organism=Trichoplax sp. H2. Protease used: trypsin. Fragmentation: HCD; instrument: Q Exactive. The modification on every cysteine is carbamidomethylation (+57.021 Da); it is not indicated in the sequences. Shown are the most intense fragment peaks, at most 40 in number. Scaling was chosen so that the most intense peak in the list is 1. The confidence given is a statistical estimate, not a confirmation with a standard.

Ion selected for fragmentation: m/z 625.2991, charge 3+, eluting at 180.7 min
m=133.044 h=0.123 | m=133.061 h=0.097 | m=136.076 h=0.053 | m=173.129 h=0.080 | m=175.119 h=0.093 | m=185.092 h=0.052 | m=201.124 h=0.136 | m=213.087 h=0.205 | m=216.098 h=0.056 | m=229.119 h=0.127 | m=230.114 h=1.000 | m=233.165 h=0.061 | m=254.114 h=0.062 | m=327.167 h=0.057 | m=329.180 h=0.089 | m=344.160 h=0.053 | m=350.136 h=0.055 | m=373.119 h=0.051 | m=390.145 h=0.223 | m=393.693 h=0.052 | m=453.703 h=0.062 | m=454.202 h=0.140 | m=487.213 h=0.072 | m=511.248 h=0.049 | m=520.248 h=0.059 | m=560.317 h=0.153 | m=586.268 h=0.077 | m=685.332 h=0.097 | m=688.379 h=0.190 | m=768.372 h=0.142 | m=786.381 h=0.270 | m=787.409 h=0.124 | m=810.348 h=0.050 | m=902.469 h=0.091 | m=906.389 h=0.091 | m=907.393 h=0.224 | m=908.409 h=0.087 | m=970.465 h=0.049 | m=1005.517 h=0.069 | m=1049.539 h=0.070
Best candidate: VPTQCVTPSSSQIVCPN
Chance of being right: 90%
Calculated monoisotopic mass: 1872.8710 Da; Mass error: +2.4 ppm; Intensity explained: 59%; Cleavages seen: 7 of 16; Measured neutral mass: 1872.875 Da
Annotated peaks: 230.114 = y2 | 786.381 = b7 | 390.145 = y3 | 213.087 = y2-NH3 | 768.372 = b7-H2O | 201.124 = VT internal | 133.044 = C(cam) immonium | 133.061 = y1 | 685.332 = b6 | 329.180 = SQI internal | 173.129 = VT-CO internal | 586.268 = b5 | 487.213 = PSSSQ internal | 327.167 = PTQ internal | 216.098 = SQ internal | 185.092 = PS internal | 373.119 = y3-NH3 | 970.465 = b9